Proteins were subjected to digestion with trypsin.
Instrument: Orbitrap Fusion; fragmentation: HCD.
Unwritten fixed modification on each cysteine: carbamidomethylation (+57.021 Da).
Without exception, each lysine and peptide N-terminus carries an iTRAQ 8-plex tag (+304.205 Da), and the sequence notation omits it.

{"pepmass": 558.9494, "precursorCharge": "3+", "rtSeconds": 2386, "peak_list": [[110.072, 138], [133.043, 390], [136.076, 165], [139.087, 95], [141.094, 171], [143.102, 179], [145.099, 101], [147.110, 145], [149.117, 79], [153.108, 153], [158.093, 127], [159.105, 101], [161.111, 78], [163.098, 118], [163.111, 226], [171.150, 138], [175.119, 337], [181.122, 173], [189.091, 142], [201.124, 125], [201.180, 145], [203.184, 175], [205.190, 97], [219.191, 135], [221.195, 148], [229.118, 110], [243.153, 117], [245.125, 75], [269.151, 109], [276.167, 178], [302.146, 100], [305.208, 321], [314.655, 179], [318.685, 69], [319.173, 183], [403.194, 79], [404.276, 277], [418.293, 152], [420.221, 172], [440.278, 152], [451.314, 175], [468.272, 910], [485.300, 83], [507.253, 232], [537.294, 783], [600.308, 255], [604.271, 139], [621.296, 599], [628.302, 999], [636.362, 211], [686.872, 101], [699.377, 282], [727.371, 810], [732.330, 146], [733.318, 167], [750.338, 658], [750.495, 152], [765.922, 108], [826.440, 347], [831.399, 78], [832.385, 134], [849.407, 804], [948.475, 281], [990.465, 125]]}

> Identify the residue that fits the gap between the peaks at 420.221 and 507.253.
Subtraction gives 87.032, which matches the residue mass of serine (S) (87.032).

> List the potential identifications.
YCVVVENSTGSR
Confidence in the match: 0.99

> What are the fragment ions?
| m/z | ion |
|---|---|
| 175.119 | y_1 |
| 319.173 | y_3 |
| 420.221 | y_4 |
| 507.253 | y_5 |
| 621.296 | y_6 |
| 750.338 | y_7 |
| 849.407 | y_8 |
| 948.475 | y_9 |
| 468.272 | b_1 |
| 628.302 | b_2 |
| 727.371 | b_3 |
| 826.440 | b_4 |
| 158.093 | y_1-NH3 |
| 245.125 | y_2-NH3 |
| 302.146 | y_3-NH3 |
| 403.194 | y_4-NH3 |
| 604.271 | y_6-NH3 |
| 732.330 | y_7-H2O |
| 733.318 | y_7-NH3 |
| 831.399 | y_8-H2O |
| 832.385 | y_8-NH3 |
| 440.278 | a_1 |
| 600.308 | a_2 |
| 699.377 | a_3 |
| 201.124 | internal VE-CO |
| 229.118 | internal VE |
| 133.043 | immonium C(cam) |
| 136.076 | immonium Y |

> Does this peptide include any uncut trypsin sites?
No.

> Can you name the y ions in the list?
y1, y3, y4, y5, y6, y7, y8 and y9.